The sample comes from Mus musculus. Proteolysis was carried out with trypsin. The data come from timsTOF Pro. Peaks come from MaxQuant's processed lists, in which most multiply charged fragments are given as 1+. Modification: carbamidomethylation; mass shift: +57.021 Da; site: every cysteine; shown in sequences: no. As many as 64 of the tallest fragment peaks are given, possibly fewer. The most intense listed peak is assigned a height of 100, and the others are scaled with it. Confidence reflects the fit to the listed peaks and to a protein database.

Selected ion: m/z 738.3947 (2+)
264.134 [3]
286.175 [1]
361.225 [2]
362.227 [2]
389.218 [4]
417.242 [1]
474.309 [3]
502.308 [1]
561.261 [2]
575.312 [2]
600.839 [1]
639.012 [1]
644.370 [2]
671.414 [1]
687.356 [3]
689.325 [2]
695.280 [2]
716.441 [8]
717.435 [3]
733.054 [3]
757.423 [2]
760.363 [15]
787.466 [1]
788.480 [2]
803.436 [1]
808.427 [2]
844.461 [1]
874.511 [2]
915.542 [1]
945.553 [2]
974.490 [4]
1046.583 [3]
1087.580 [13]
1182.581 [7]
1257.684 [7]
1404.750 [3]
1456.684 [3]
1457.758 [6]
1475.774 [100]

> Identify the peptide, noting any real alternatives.
AFGLLK(hib)AQQEER
Confidence: 90%
Runners-up: n/a

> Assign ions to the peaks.
760.363 = y6 | 1087.580 = y8 | 716.441 = b6 | 1257.684 = y10 | 974.490 = y7 | 389.218 = b4 | 474.309 = a5 | 1404.750 = y11 | 689.325 = y5 | 561.261 = y4 | 361.225 = a4 | 915.542 = b8 | 600.839 = y9++ | 502.308 = b5 | 787.466 = b7

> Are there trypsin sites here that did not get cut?
There are none.

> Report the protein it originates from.
Allograft inflammatory factor 1 (Aif1, O70200), residues 12 to 23; number of other genes with the same peptide: 1.

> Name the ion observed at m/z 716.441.
Peak at m/z 716.441, assigned b6: the first 6 residues (AFGLLK), charge 1+.